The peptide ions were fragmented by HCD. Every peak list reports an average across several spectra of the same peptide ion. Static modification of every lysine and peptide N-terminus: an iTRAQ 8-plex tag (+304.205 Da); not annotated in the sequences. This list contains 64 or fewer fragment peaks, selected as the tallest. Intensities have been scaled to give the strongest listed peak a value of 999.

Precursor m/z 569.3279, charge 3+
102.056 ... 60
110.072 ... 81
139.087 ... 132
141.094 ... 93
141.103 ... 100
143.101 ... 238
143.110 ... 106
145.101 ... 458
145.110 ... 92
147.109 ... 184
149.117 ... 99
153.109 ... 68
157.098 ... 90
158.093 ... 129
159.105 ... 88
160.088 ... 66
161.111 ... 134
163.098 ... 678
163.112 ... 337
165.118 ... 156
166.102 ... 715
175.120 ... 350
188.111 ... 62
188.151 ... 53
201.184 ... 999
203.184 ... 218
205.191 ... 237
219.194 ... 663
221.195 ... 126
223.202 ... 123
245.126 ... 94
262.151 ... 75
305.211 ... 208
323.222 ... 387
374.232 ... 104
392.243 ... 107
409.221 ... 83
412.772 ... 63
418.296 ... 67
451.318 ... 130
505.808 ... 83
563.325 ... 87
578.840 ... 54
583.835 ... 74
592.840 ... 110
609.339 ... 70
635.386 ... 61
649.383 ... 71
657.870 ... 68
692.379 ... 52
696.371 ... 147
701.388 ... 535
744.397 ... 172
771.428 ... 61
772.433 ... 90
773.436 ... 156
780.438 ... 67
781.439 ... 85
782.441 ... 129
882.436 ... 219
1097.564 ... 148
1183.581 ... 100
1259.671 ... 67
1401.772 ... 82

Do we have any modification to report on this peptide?
Modifications to report: none.

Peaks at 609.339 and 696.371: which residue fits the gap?
Gap: 87.032 | Match: serine (S) | Residue mass: 87.032

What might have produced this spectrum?
* SKGESSLFSR (prob. 99%)

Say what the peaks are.
102.056 is Imm-E; 158.093 is y1-NH3; 175.120 is y1; 245.126 is y2-NH3; 262.151 is y2; 305.211 is intact tag; 392.243 is b1; 409.221 is y3; 412.772 is b2(2+); 505.808 is b4(2+); 563.325 is prec-H2O(3+); 583.835 is b6-H2O(2+); 592.840 is b6(2+); 609.339 is y5; 649.383 is b7(2+); 657.870 is y9(2+); 696.371 is y6; 882.436 is y8